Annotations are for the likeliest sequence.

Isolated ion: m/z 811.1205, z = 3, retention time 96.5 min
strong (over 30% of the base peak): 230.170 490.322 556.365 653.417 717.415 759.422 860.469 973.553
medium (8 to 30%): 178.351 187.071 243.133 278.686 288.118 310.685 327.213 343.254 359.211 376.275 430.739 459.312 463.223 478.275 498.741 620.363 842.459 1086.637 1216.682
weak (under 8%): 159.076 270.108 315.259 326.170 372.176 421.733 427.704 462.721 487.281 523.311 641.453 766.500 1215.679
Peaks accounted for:
  376.275 y1+
  523.311 y2+
  620.363 y3+
  310.685 y3++
  717.415 y4+
  359.211 y4++
  1216.682 y9+
  343.254 b1+
  490.322 b2+
  759.422 b5+
  860.469 b6+
  973.553 b7+
  1086.637 b8+
  1215.679 b9+
  459.312 y2-CH4SO+
  556.365 y3-CH4SO+
  278.686 y3-CH4SO++
  653.417 y4-CH4SO+
  327.213 y4-CH4SO++
  766.500 y5-CH4SO+
  842.459 b6-H2O+
  315.259 a1+
  159.076 internal-TG
  187.071 internal-GE
  243.133 internal-LE
  270.108 internal-PGD
  288.118 internal-ETG
  230.170 whole tag
Candidate peptides:
* [TMT6plex]-IFPGDTILETGEVIPPM[Oxidation]K[TMT6plex] (very strong, 99%)
Chemical formula: C106[13C]8H185N21[15N]2O32S
Theoretical neutral mass: 2430.3486 Da
Precursor mass error: -3.7 ppm
Matched intensity: 86%

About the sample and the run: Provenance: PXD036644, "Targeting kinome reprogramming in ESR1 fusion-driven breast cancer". Species in the dataset: Homo sapiens and Mus musculus. The sample: material: patient-derived xenograft tumor; clinical group: ER-positive breast cancer; fraction: 05. Peptides were produced with trypsin as the protease. Spectra were recorded on LTQ Orbitrap using HCD fragmentation.